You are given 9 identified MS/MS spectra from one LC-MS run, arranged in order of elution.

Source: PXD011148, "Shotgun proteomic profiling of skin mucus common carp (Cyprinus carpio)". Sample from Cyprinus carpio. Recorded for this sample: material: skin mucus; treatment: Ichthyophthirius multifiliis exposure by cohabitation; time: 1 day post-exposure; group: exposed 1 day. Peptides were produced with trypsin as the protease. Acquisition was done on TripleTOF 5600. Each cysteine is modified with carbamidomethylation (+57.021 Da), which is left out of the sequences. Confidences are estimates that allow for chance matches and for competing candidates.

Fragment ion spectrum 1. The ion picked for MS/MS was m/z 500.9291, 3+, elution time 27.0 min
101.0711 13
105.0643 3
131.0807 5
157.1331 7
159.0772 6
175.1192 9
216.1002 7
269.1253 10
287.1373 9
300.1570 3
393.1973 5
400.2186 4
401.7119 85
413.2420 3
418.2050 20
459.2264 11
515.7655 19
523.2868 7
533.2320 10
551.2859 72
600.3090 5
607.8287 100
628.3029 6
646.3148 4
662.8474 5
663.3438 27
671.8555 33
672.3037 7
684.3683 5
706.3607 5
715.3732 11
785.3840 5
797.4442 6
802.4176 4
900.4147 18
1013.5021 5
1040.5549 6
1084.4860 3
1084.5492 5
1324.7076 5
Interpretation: ASQLAIDIRDNER, 99%
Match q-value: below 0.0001 | Measured neutral mass: 1499.765 Da
Interpreted peaks: immonium Q (101.0711), a2 (131.0807), b2 (159.0772), y1 (175.1192), int(SQ) (216.1002), b3-H2O (269.1253), b3 (287.1373), int(AID) (300.1570), y6-NH3++ (393.1973), b4 (400.2186), y6++ (401.7119), int(LAID) (413.2420), y3 (418.2050), y7++ (459.2264), y8++ (515.7655), y4 (533.2320), y9++ (551.2859), y10++ (607.8287), y11-H2O++ (662.8474), y11-NH3++ (663.3438), y11++ (671.8555), y5-NH3 (672.3037), y12++ (715.3732), y6-NH3 (785.3840), y6 (802.4176), y7-NH3 (900.4147), y8-NH3 (1013.5021), y9-NH3 (1084.5492), y11-H2O (1324.7076)

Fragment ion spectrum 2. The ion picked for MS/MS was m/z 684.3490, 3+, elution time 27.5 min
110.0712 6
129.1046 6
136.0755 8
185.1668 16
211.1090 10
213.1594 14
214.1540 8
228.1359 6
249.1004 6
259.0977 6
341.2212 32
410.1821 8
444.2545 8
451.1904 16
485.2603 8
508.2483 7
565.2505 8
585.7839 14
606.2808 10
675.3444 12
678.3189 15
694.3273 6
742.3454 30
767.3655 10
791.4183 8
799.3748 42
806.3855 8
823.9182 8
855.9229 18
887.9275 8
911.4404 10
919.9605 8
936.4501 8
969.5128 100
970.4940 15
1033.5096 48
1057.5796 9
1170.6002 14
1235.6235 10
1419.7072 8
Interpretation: IVQINPSEHPGGSQVVSM(+15.99)R, 90%
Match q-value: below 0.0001 | Measured neutral mass: 2050.025 Da
Interpreted peaks: immonium H (110.0712), a2 (185.1668), b2 (213.1594), int(VQ) (228.1359), b3 (341.2212), y4-CH4SO (444.2545), int(PSEH) (451.1904), y4 (508.2483), y11++ (585.7839), y14++ (742.3454), y15++ (799.3748), y16-CH4SO++ (823.9182), y16++ (855.9229), y17-NH3++ (911.4404), y17++ (919.9605), y9 (936.4501), y10-CH4SO (969.5128), y10 (1033.5096)

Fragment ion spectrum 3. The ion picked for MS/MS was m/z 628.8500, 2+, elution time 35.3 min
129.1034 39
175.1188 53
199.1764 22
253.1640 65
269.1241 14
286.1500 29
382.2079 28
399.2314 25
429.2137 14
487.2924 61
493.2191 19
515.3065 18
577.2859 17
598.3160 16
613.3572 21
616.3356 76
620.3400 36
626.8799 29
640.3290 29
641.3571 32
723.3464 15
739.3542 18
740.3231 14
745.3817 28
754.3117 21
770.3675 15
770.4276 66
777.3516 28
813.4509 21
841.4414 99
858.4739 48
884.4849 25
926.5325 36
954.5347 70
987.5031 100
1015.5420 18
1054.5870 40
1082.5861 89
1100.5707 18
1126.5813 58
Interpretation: IRELEEALQR, 99%
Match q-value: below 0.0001 | Measured neutral mass: 1255.685 Da
Interpreted peaks: y1 (175.1188), b2-NH3 (253.1640), y2-NH3 (286.1500), b3-NH3 (382.2079), b3 (399.2314), y4 (487.2924), y5 (616.3356), precursor-NH3++ (620.3400), b5 (641.3571), y6 (745.3817), b7 (841.4414), y7 (858.4739), a8 (926.5325), b8 (954.5347), y8 (987.5031), a9 (1054.5870), b9 (1082.5861), y9-NH3 (1126.5813)

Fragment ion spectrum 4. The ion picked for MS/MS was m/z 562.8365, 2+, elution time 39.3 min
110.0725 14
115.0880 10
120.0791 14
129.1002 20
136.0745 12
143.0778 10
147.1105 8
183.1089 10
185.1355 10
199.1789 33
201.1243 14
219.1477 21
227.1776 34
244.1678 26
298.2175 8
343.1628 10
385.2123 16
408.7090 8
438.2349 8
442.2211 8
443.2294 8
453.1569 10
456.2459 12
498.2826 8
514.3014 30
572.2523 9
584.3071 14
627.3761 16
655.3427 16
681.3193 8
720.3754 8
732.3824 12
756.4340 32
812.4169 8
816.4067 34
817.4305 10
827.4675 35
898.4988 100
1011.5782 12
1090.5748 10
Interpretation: LLAAELAQAPK, 99%
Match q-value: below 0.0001 | Measured neutral mass: 1123.658 Da
Interpreted peaks: y1 (147.1105), a2 (199.1789), b2 (227.1776), y2 (244.1678), b3 (298.2175), int(LAAE) (385.2123), b5 (498.2826), y5 (514.3014), y6 (627.3761), y7 (756.4340), y8 (827.4675), y9 (898.4988), y10 (1011.5782)

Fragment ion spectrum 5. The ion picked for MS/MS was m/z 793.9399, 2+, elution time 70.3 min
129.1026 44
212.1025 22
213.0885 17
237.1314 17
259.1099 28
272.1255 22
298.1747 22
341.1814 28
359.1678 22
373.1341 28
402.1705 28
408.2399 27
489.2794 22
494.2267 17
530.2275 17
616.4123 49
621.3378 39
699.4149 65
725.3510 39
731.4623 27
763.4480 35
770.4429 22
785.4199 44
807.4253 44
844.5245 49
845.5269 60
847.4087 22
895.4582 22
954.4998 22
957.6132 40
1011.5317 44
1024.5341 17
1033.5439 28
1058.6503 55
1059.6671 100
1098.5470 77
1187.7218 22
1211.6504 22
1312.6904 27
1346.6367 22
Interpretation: GVDEQTIIDVLTKR, 90%
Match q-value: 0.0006 | Measured neutral mass: 1585.865 Da
Interpreted peaks: a2 (129.1026), b3 (272.1255), int(DEQ) (373.1341), y5 (616.4123), b7-H2O (725.3510), precursor-NH3++ (785.4199), y7 (844.5245), y8 (957.6132), y9 (1058.6503)

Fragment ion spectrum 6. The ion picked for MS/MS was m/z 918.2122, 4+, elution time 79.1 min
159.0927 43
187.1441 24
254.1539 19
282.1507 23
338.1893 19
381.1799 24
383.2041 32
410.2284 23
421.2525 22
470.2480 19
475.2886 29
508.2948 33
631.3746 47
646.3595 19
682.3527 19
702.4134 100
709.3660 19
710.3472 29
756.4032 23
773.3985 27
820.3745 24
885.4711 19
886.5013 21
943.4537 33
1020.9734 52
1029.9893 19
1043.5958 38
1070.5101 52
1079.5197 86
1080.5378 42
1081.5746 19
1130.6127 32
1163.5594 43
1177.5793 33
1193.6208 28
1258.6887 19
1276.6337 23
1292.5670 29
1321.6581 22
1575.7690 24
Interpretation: LGIHSSSFNGYILGEHGDSSVPVWSGANVAGVSLQK, 90%
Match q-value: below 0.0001 | Measured neutral mass: 3668.820 Da
Interpreted peaks: immonium W (159.0927), b4 (421.2525), y4 (475.2886), b5 (508.2948), y6 (631.3746), b7 (682.3527), y7 (702.4134), b9 (943.4537), b20-H2O++ (1020.9734), b20++ (1029.9893), y11 (1043.5958), b21-H2O++ (1070.5101), b21++ (1079.5197), y12 (1130.6127), b11 (1163.5594), b23++ (1177.5793), b12 (1276.6337), b15 (1575.7690)

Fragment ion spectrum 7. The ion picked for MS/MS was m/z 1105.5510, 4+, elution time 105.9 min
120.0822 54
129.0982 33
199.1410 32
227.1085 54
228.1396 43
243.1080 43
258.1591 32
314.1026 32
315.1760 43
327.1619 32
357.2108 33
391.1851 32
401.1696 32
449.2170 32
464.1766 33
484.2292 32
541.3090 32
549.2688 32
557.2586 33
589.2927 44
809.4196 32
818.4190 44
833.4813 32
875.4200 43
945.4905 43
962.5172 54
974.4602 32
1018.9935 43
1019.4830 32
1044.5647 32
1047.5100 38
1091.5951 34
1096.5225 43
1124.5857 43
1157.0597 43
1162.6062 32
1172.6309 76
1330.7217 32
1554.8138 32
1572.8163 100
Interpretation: VVDQFLKDVQHYYNSEAFSVDFSKPEIAAEEINQFIAK, 90%
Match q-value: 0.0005 | Measured neutral mass: 4418.175 Da
Interpreted peaks: immonium F (120.0822), b2 (199.1410), int(NQ) (243.1080), int(LKD) (357.2108), b5 (589.2927), b13-H2O++ (809.4196), b13++ (818.4190), y7 (833.4813), b14++ (875.4200), b8 (945.4905), y8 (962.5172), b16-H2O++ (974.4602), b17++ (1018.9935), b9 (1044.5647), y10 (1162.6062), b10 (1172.6309), y14-H2O (1554.8138), y14 (1572.8163)

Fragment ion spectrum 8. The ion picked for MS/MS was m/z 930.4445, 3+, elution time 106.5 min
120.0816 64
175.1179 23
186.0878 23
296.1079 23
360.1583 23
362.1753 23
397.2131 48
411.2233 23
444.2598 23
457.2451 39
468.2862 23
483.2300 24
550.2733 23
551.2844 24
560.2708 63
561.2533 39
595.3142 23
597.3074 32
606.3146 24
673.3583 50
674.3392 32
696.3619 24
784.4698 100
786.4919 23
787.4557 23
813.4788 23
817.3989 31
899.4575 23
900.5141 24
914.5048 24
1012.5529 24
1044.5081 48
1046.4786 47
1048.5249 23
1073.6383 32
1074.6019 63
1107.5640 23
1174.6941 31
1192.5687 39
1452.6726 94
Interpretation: VPVDPSTYGQFFGGDCYLILYSYK, 90%
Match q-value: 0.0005 | Measured neutral mass: 2788.312 Da
Interpreted peaks: immonium F (120.0816), y3 (397.2131), b4 (411.2233), int(CYLI) (550.2733), y4 (560.2708), b6 (595.3142), y5 (673.3583), b7 (696.3619), b10 (1044.5081), b14 (1452.6726)

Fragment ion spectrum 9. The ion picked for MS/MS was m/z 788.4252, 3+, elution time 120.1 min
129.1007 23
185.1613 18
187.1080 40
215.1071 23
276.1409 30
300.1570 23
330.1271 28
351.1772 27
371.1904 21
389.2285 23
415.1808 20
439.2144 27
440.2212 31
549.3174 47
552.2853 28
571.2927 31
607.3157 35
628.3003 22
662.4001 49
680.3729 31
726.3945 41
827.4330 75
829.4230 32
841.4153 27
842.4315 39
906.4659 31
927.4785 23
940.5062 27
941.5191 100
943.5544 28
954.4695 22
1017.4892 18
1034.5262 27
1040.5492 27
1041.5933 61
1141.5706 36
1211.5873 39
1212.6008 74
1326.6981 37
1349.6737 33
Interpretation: VNHLYVDLADALVIFQLYEK, 90%
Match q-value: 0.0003 | Measured neutral mass: 2362.254 Da
Interpreted peaks: y1-H2O (129.1007), int(DLA) (300.1570), b3 (351.1772), int(LADA) (371.1904), int(DLAD) (415.1808), y3 (439.2144), y5 (680.3729), b6 (726.3945), y6 (827.4330), b7 (841.4153), y7 (940.5062), y16-H2O++ (941.5191), b11 (1211.5873)